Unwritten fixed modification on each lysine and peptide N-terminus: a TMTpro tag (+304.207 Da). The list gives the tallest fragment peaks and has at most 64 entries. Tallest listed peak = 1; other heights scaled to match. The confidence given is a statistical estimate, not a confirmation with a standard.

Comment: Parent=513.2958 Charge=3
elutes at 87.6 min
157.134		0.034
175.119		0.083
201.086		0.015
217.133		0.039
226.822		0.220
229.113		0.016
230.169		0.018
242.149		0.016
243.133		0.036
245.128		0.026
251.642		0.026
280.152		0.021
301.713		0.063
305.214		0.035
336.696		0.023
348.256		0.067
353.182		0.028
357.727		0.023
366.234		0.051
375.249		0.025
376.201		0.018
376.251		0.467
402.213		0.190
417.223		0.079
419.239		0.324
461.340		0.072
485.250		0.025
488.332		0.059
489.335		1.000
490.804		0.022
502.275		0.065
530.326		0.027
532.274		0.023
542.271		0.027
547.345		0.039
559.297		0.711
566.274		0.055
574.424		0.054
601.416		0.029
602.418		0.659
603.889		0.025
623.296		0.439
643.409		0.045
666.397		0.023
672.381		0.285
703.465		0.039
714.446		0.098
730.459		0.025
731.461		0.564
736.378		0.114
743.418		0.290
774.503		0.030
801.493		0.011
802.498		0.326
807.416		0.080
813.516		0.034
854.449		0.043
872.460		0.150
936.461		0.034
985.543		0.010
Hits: {"ALLEALGM[Oxidation]PFR": "firm"}
PTMs: oxidation on M8 | Molecular formula: C64[13C]7H117N15[15N]2O18S | Calculated mass: 1536.8659 Da | Precursor mass error: -0.2 ppm | Matched intensity: 84% | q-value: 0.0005 | From protein: Large ribosomal subunit protein uL5 (rplE, Q6MJ25) | Protein's organism: Bdellovibrio bacteriovorus | Residues whose order the peaks leave open: P9-F10
Assignments:
157.134		0.034 <none>
175.119		0.083 <y(1)>
201.086		0.015 <EA internal>
217.133		0.039 <PF-CO internal>
226.822		0.220 <none>
229.113		0.016 <none>
230.169		0.018 <none>
242.149		0.016 <ALG internal>
243.133		0.036 <LE internal>
245.128		0.026 <PF internal>
251.642		0.026 <none>
280.152		0.021 <none>
301.713		0.063 <none>
305.214		0.035 <intact tag>
336.696		0.023 <none>
348.256		0.067 <a(1)>
353.182		0.028 <none>
357.727		0.023 <none>
366.234		0.051 <none>
375.249		0.025 <none>
376.201		0.018 <none>
376.251		0.467 <b(1)>
402.213		0.190 <y(3)-NH3>
417.223		0.079 <none>
419.239		0.324 <y(3)>
461.340		0.072 <a(2)>
485.250		0.025 <none>
488.332		0.059 <none>
489.335		1.000 <b(2)>
490.804		0.022 <none>
502.275		0.065 <y(4)-CH4SO>
530.326		0.027 <none>
532.274		0.023 <none>
542.271		0.027 <none>
547.345		0.039 <none>
559.297		0.711 <y(5)-CH4SO>
566.274		0.055 <y(4)>
574.424		0.054 <a(3)>
601.416		0.029 <none>
602.418		0.659 <b(3)>
603.889		0.025 <none>
623.296		0.439 <y(5)>
643.409		0.045 <none>
666.397		0.023 <none>
672.381		0.285 <y(6)-CH4SO>
703.465		0.039 <a(4)>
714.446		0.098 <none>
730.459		0.025 <none>
731.461		0.564 <b(4)>
736.378		0.114 <y(6)>
743.418		0.290 <y(7)-CH4SO>
774.503		0.030 <a(5)>
801.493		0.011 <none>
802.498		0.326 <b(5)>
807.416		0.080 <y(7)>
813.516		0.034 <none>
854.449		0.043 <none>
872.460		0.150 <y(8)-CH4SO>
936.461		0.034 <y(8)>
985.543		0.010 <y(9)-CH4SO>

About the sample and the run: Sampled organism(s): Bdellovibrio bacteriovorus HD100. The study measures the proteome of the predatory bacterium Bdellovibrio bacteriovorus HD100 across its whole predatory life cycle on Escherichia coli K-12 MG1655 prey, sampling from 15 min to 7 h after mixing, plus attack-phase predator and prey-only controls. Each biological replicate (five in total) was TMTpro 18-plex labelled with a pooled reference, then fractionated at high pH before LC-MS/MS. Sample details: strain: HD100 and K-12 MG1655; material: cell pellet; genotype: wild type; medium: Ca/HEPES buffer. Proteins were cut into peptides with trypsin. MS used: Orbitrap Fusion Lumos.